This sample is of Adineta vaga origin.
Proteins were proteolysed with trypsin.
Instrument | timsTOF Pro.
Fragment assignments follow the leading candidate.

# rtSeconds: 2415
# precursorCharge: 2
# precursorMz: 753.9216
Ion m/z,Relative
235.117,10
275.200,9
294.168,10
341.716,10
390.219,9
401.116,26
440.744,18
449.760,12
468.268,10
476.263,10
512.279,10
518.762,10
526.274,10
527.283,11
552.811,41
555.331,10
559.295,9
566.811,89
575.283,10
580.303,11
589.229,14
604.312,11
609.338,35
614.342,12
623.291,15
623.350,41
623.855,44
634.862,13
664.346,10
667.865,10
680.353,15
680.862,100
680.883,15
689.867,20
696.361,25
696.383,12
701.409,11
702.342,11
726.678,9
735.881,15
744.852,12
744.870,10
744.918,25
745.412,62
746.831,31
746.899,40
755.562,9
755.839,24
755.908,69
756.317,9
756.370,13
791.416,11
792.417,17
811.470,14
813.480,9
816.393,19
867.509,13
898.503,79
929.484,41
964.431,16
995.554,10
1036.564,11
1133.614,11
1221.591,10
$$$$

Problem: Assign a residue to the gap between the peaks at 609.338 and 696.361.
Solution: The difference is 87.023, which corresponds to serine (S), residue mass 87.032.

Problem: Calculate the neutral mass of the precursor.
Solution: 1505.829 Da, which is the difference m/z − 1.00728 multiplied by 2.

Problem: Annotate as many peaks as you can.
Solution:
m/z 512.279: y4
m/z 609.338: y5
m/z 696.361: y6
m/z 341.716: b6++
m/z 811.470: b7
m/z 898.503: b8
m/z 449.760: b8++
m/z 995.554: b9
m/z 566.811: b10++
m/z 623.350: b11++
m/z 680.862: b12++
m/z 440.744: b8-H2O++
m/z 614.342: b11-H2O++
m/z 744.918: precursor-H2O++
m/z 745.412: precursor-NH3++
m/z 235.117: int PH
m/z 623.855: b11++ M+1

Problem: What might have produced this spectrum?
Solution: RLELGLESPHLDK
Confidence in the match: 98%

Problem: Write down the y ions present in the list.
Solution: y4, y5 and y6.